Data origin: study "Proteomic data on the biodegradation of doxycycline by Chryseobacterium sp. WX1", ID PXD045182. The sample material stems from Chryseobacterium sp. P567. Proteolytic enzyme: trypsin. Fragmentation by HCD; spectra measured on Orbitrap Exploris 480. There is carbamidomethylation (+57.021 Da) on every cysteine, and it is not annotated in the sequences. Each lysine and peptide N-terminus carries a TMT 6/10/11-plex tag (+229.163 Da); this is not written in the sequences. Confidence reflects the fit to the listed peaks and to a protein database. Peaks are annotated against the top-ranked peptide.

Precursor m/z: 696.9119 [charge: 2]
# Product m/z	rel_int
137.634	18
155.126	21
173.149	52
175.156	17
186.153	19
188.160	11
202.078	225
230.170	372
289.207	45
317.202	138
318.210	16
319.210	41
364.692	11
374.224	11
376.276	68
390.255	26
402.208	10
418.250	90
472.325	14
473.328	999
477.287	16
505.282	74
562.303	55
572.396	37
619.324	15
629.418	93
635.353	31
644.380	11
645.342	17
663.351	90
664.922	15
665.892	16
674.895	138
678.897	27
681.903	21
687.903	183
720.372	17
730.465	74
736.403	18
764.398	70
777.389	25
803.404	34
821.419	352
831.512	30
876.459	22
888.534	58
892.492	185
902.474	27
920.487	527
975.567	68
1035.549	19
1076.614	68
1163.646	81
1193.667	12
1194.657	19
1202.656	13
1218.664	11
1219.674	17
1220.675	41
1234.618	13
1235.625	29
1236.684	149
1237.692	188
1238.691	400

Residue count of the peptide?
10 amino acid residues.

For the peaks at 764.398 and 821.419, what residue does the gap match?
It works out to 57.021, which fits glycine (G) (residue mass 57.021).

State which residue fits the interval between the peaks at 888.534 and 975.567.
gap=87.033; residue=serine (S); residue mass=87.032

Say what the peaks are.
m/z 376.28: y1
m/z 473.33: y2
m/z 572.40: y3
m/z 629.42: y4
m/z 730.47: y5
m/z 831.51: y6
m/z 888.53: y7
m/z 975.57: y8
m/z 1076.61: y9
m/z 317.20: b1
m/z 418.25: b2
m/z 505.28: b3
m/z 562.30: b4
m/z 663.35: b5
m/z 764.40: b6
m/z 821.42: b7
m/z 920.49: b8
m/z 645.34: b5-H2O
m/z 803.40: b7-H2O
m/z 902.47: b8-H2O
m/z 289.21: a1
m/z 390.26: a2
m/z 477.29: a3
m/z 635.35: a5
m/z 736.40: a6
m/z 892.49: a8
m/z 687.90: precursor-H2O++
m/z 230.17: intact tag

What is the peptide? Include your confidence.
STSGTTGVPK
Match confidence: very likely, 90%

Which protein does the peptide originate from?
Long-chain fatty acid--CoA ligase (EU348_10520, A0A411DMK1, Chryseobacterium indologenes), residues 134 to 143.

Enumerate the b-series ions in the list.
b1, b2, b3, b4, b5, b6, b7 and b8.

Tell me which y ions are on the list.
y1, y2, y3, y4, y5, y6, y7, y8 and y9.